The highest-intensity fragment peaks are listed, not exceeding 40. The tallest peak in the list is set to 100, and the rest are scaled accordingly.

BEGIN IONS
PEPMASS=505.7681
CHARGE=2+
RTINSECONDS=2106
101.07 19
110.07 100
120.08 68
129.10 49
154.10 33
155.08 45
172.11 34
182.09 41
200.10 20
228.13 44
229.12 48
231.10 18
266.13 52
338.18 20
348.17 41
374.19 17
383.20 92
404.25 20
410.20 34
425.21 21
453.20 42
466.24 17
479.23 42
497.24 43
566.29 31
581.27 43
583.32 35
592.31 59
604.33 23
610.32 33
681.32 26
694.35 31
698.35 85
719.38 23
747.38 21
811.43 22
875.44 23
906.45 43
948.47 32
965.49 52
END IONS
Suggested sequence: QAIDSIHQV - 0.99
Mods: none; Formula: C43H71N13O15; Error: +2.4 ppm; Backbone bonds with an ion: 4 of 8; Precursor neutral mass: 1009.522 Da
Explained peaks: 110.07 [imm H] | 383.20 [y3] | 698.35 [y6] | 266.13 [internal HQ] | 229.12 [y2-NH3] | 228.13 [y2-H2O] | 497.24 [b5-H2O] | 182.09 [b2-H2O] | 583.32 [y5] | 172.11 [a2] | 410.20 [b4-H2O] | 610.32 [b6-H2O] | 566.29 [y5-NH3] | 681.32 [y6-NH3] | 875.44 [b8-H2O] | 811.43 [y7] | 747.38 [b7-H2O] | 200.10 [b2] | 338.18 [internal SIH] | 101.07 [a1] | 374.19 [b7-H2O++] | 466.24 [internal SIHQ]

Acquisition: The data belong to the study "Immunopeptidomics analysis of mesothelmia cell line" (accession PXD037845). Material from Homo sapiens was analysed. No digest: the peptides were measured without adding a protease. Source instrument: Orbitrap Fusion.